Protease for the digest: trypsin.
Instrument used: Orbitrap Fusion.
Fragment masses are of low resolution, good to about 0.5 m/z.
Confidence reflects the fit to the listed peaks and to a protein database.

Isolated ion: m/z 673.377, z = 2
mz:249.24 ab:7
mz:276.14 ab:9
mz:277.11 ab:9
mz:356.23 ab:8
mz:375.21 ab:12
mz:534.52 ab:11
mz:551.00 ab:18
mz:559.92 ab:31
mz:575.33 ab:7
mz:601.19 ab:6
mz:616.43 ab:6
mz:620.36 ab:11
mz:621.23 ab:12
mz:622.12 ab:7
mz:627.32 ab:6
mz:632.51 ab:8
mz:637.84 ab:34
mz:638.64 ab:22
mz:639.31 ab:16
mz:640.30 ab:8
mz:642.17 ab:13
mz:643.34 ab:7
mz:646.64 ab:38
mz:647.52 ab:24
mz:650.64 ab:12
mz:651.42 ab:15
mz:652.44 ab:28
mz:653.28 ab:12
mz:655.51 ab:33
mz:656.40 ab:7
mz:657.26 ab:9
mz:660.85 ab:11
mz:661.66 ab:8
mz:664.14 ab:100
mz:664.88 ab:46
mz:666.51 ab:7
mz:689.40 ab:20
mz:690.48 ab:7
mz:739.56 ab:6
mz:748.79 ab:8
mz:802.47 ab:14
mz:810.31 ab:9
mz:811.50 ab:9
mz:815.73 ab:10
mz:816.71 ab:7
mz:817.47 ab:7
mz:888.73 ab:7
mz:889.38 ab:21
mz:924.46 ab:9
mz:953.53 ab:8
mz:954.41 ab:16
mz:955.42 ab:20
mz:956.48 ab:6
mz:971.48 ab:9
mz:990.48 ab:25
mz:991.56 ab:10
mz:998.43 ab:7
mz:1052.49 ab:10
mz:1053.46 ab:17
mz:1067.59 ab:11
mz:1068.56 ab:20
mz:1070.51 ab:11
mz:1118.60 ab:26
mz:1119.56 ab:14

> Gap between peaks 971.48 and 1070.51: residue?
The observed gap, 99.03, agrees with the residue mass of valine (V), 99.07.

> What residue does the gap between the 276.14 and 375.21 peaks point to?
Observed difference: 99.07. Matching residue: valine (V). Residue mass: 99.07.

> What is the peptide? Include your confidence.
NIQTSINSLVTR
Estimated confidence: 0.99
Not ruled out: n/a

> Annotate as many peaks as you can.
276.14 [y2], 375.21 [y3], 575.33 [y5], 689.40 [y6], 802.47 [y7], 889.38 [y8], 990.48 [y9], 1118.60 [y10], 559.92 [y10^2], 616.43 [y11^2], 356.23 [b3], 657.26 [b6], 971.48 [b9], 1070.51 [b10], 639.31 [b6-18], 953.53 [b9-18], 954.41 [b9-17], 1052.49 [b10-18], 1053.46 [b10-17], 664.14 [precursor-18^2], 690.48 [y6 M+1], 991.56 [y9 M+1], 1119.56 [y10 M+1]

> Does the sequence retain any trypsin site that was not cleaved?
None were missed.